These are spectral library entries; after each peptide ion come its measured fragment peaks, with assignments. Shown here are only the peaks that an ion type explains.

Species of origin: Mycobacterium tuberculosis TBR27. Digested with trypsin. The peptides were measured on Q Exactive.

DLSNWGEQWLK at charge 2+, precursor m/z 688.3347
[
[129.102, 9.5] y1-H2O
[130.086, 11.0] y1-NH3
[147.113, 16.0] y1
[159.078, 1.0] internal GE-CO
[159.091, 22.8] imm. W
[174.087, 1.1] internal SN-CO
[187.071, 1.5] internal GE
[201.123, 100.0] a2
[202.083, 8.4] internal SN
[229.118, 31.2] b2
[240.097, 1.6] internal EQ-H2O
[258.107, 1.1] internal EQ
[260.196, 12.1] y2
[272.174, 3.3] internal WL-CO
[273.135, 5.1] internal NW-CO
[298.141, 8.1] b3-H2O
[300.169, 1.5] internal WL
[301.129, 5.0] internal NW
[315.128, 8.7] internal GEQ
[316.151, 6.8] b3
[373.150, 3.9] internal WGE
[412.181, 6.3] b4-H2O
[428.225, 1.4] internal QWL
[430.193, 2.1] b4
[446.276, 17.7] y3
[473.746, 1.9] y7++
[501.208, 10.3] internal WGEQ
[522.254, 1.2] y8-NH3++
[556.322, 3.6] y4-H2O
[557.309, 6.9] y4-NH3
[574.337, 8.9] y4
[599.246, 4.2] b5-NH3
[616.270, 4.2] b5
[679.819, 3.4] p-NH3++
[703.374, 5.2] y5
[743.373, 1.5] y6-NH3
[760.398, 52.2] y6
[929.452, 1.5] y7-NH3
[946.476, 23.7] y7
[1043.488, 1.8] y8-NH3
[1060.512, 7.1] y8
[1130.529, 5.0] y9-NH3
[1147.552, 12.7] y9
]
Estimated confidence: secure

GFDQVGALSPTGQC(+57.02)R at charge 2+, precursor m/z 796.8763
[
[120.081, 15.1] imm. F
[158.093, 1.5] y1-NH3
[175.119, 13.6] y1
[177.102, 20.9] a2
[183.113, 2.3] internal LS-H2O
[199.108, 1.8] internal PT
[200.140, 2.1] internal QV-CO
[201.124, 2.1] internal LS
[205.097, 17.2] b2
[216.097, 1.3] internal DQ-CO
[228.135, 5.4] internal QV
[244.093, 25.1] internal DQ
[263.103, 1.8] internal FD
[318.122, 1.5] y2-NH3
[320.123, 21.0] b3
[335.149, 2.6] y2
[430.169, 2.4] b4-H2O
[448.183, 10.5] b4
[463.206, 1.9] y3
[519.256, 2.8] a5
[520.228, 4.7] y4
[529.243, 4.7] b5-H2O
[530.227, 2.5] b5-NH3
[547.250, 6.6] b5
[657.294, 2.3] b7-H2O
[675.307, 2.0] b7
[701.303, 7.7] y6-NH3
[718.329, 61.0] y6
[788.329, 2.5] y7-NH3
[805.361, 67.5] y7
[918.446, 33.5] y8
[919.438, 13.4] y8 13C
[989.477, 18.8] y9
[1028.495, 3.0] y10-H2O
[1029.483, 5.9] y10-NH3
[1046.503, 100.0] y10
[1145.575, 22.4] y11
]
Estimated confidence: secure

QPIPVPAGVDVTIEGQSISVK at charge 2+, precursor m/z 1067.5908
[
[129.102, 1.7] y1-H2O
[130.086, 2.0] y1-NH3
[141.102, 2.6] internal PA-CO
[147.113, 3.8] y1
[169.097, 4.0] internal PA
[169.133, 100.0] internal PV-CO
[183.149, 1.6] internal PI-CO
[197.128, 8.1] internal PV
[211.144, 3.9] internal PI
[226.118, 5.9] b2
[246.181, 2.3] y2
[294.180, 6.3] internal PVP
[310.211, 3.0] internal IPV
[322.175, 2.4] b3-NH3
[325.186, 8.1] internal VPAG
[333.213, 14.3] y3
[365.219, 4.0] internal PVPA
[419.229, 23.2] b4-NH3
[440.213, 13.9] internal PAGVD
[446.297, 2.3] y4
[518.296, 34.6] b5-NH3
[521.315, 1.4] internal PVPAGV
[533.329, 6.4] y5
[539.282, 7.6] internal PAGVDV
[615.348, 1.9] b6-NH3
[661.387, 1.6] y6
[718.409, 14.8] y7
[791.431, 1.8] y16-H2O++
[800.432, 32.3] y16++
[829.441, 1.3] y8-H2O
[847.450, 16.6] y8
[898.494, 1.7] y18++
[960.536, 9.0] y9
[1061.582, 20.1] y10
[1160.652, 7.7] y11
[1161.636, 3.4] y11 13C
[1275.678, 17.0] y12
[1374.742, 3.2] y13
[1431.768, 14.1] y14
[1581.838, 2.5] y16-H2O
[1582.860, 2.9] y16-H2O 13C
[1599.859, 46.2] y16
]
Estimated confidence: secure

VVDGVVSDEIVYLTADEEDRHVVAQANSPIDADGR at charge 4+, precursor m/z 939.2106
[
[136.076, 3.5] imm. Y
[158.093, 1.6] y1-NH3
[171.150, 100.0] a2
[173.055, 1.7] internal DG
[175.120, 1.7] y1
[187.108, 2.2] internal VS
[199.145, 42.8] b2
[203.067, 2.5] internal SD
[215.102, 2.9] internal VD
[232.141, 45.1] y2
[243.135, 2.4] internal EI
[245.077, 8.1] internal DE
[256.167, 6.5] internal GVV
[272.125, 59.8] internal VDG
[302.136, 5.8] internal VSD
[314.172, 13.4] b3
[326.172, 1.9] internal PID
[332.110, 15.5] internal SDE
[342.204, 2.2] internal EIV
[343.199, 13.3] a4
[353.182, 6.1] b4-H2O
[358.161, 7.4] internal DEI
[371.193, 62.4] b4
[418.207, 23.7] y4
[431.179, 11.5] internal VSDE
[442.268, 17.0] a5
[445.194, 14.0] internal SDEI
[452.254, 2.0] b5-H2O
[470.260, 20.6] b5
[499.239, 2.0] y10-H2O++
[533.233, 2.7] y5
[569.336, 2.2] b6
[743.369, 16.7] y7
[830.407, 7.3] y8
[853.447, 20.9] y16++
[910.949, 6.1] y17++
[914.438, 2.9] y25+++
[944.439, 11.5] y9
[1015.479, 12.1] y10
[1040.002, 13.4] y19++
[1062.504, 3.5] y29+++
[1095.529, 7.7] y30+++
[1097.507, 9.8] y20++
[1133.012, 11.5] y21++
[1143.538, 6.9] y11
[1175.041, 3.4] y22-NH3++
[1183.559, 33.6] y22++
[1214.586, 14.8] y12
[1231.595, 3.2] y23-NH3++
[1240.103, 27.5] y23++
[1313.118, 7.7] y24-NH3++
[1313.630, 18.7] y13
[1321.640, 38.3] y24++
[1362.660, 5.7] y25-NH3++
[1371.173, 20.7] y25++
[1371.669, 37.9] y25++ 13C
[1427.703, 9.0] y26++
[1593.267, 9.0] y29++
[1593.754, 25.6] y29++ 13C
]
Estimated confidence: secure